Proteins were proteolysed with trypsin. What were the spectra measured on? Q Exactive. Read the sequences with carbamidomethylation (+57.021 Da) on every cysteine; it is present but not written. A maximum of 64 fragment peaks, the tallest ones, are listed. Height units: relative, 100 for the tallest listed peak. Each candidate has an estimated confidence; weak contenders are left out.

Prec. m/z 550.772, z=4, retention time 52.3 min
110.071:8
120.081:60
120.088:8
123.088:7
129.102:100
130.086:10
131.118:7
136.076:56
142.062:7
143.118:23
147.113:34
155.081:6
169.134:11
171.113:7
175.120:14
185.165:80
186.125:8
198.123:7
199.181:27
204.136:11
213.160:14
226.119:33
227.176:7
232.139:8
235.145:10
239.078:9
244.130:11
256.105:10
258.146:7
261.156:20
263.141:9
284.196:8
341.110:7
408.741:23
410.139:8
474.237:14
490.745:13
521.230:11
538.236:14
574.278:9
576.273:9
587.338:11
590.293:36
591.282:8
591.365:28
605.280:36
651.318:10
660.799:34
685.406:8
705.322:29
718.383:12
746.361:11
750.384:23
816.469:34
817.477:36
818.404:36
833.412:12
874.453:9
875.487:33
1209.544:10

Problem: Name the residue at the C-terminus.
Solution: Residue: lysine (K).

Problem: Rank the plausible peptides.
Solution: VIKDFM[+15.9949]IQGGDFDKGNGTGGK
Chance of being right: 99%
Lower-ranked matches: none

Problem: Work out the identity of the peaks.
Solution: {"147.113": "y1 +K", "204.136": "y2 +G", "261.156": "y3 +G", "590.293": "y7", "718.383": "y8 +K", "833.412": "y9 +D", "490.745": "y10 2+ +F", "1209.544": "y13 +GGD", "605.280": "y13 2+", "213.160": "b2 +VI", "750.384": "b6", "129.102": "y1-H2O", "130.086": "y1-NH3", "186.125": "y2-H2O", "244.130": "y3-NH3", "660.799": "y14-NH3 2+", "185.165": "a2", "410.139": "int(DFM[+15.9949])", "538.236": "int(KDFM[+15.9949])", "120.081": "imm(F)"}
Further peaks fit a co-eluting peptide: LGIIEDATNR (2+, m/z 551.30): b2 171.113, y1 175.120, b3 284.196, y5 576.273, y6 705.322, y7 818.404